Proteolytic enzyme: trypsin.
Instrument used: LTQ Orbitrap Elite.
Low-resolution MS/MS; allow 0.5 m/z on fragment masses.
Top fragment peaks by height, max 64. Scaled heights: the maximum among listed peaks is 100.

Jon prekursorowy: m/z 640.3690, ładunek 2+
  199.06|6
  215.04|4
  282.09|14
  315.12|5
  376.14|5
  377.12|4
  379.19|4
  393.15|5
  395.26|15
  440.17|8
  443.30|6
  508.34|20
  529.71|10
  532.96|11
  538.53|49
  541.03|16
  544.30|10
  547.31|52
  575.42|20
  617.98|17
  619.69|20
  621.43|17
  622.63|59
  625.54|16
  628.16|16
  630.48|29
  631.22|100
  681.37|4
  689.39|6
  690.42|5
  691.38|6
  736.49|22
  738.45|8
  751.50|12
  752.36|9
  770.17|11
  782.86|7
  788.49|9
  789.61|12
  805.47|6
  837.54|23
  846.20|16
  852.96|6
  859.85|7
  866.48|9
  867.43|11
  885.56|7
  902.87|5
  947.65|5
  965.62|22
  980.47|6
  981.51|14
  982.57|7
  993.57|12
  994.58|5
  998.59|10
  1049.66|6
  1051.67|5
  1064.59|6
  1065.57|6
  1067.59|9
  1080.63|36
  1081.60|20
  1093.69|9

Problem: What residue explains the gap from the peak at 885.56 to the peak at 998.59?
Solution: Observed 113.03, residue mass 113.08, matched to leucine or isoleucine (L/I).

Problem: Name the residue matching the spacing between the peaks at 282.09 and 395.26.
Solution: Delta = 113.17; match: leucine or isoleucine (L/I) (residue mass 113.08).

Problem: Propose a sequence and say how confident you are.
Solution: SVQQTVELLTR[+6.0201]
Est. probability: 99%

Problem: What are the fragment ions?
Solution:
- 282.09: y(2)
- 315.12: b(3)
- 395.26: y(3)
- 443.30: b(4)
- 508.34: y(4)
- 538.53: y(9)-H2O(2+)
- 544.30: b(5)
- 547.31: y(9)(2+)
- 631.22: precursor-H2O(2+)
- 736.49: y(6)
- 837.54: y(7)
- 867.43: b(8)-H2O
- 885.56: b(8)
- 947.65: y(8)-H2O
- 965.62: y(8)
- 980.47: b(9)-H2O
- 981.51: b(9)-NH3
- 982.57: b(9)-NH3+i
- 998.59: b(9)
- 1093.69: y(9)

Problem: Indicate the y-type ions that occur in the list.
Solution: y2, y3, y4, y6, y7, y8 and y9.

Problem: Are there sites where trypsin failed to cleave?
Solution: It has none.